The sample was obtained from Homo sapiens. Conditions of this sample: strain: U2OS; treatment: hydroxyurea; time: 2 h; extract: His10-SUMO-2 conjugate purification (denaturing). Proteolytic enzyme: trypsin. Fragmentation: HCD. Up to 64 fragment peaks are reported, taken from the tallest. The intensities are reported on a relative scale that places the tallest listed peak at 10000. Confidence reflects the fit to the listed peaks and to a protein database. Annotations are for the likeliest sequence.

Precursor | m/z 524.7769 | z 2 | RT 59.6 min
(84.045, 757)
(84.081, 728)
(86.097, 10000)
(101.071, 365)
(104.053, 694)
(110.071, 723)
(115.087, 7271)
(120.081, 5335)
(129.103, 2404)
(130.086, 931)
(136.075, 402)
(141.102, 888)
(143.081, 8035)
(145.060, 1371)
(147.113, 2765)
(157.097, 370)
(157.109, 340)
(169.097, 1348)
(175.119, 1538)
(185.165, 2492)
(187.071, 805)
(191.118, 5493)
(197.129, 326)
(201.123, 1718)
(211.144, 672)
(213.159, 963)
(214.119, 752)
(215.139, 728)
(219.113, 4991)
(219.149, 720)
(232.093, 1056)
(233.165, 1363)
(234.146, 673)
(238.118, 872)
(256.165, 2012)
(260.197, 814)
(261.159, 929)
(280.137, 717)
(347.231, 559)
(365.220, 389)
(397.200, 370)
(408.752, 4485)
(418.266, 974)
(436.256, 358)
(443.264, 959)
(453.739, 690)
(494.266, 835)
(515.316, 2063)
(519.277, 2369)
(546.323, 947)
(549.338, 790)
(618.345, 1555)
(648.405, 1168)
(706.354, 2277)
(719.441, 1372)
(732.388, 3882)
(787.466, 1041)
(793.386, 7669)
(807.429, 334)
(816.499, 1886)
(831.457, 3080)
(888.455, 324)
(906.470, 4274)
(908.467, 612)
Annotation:
* 147.113 = y1
* 260.197 = y2
* 418.266 = y4
* 546.323 = y5
* 706.354 = y6
* 793.386 = y7
* 397.200 = y7++
* 906.470 = y8
* 453.739 = y8++
* 143.081 = b1
* 256.165 = b2
* 129.103 = y1-H2O
* 130.086 = y1-NH3
* 201.123 = y4-NH3++
* 888.455 = y8-H2O
* 115.087 = a1
* 84.045 = imm(Q-NH3)
* 84.081 = imm(K-NH3)
* 86.097 = imm(L/I)
* 101.071 = imm(Q)
Leading candidate: [+43.0058]-VLSC[+57.0215]QSALK, probability 0.99
Mass error: +0.9 ppm
Share of listed intensity explained: 46%
Precursor neutral mass: 1047.539 Da
Order not shown by the fragments: S6-A7